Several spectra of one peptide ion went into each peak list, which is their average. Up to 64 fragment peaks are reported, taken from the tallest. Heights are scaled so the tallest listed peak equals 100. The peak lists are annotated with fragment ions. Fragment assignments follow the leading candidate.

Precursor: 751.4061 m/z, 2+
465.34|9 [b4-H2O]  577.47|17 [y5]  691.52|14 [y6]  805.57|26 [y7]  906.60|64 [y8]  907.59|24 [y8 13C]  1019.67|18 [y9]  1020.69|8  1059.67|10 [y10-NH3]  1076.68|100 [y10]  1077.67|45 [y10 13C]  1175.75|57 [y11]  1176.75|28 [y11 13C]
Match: YYVGLTNNLGLFK
Chance of being right: 99%
Mods: none | Backbone bonds with an ion: 7 of 12 | Stretches of unproven order: L9-K13

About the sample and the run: The analysed material came from Zea mays. Ions fragmented via HCD. Fragment m/z values are accurate only to about 0.5.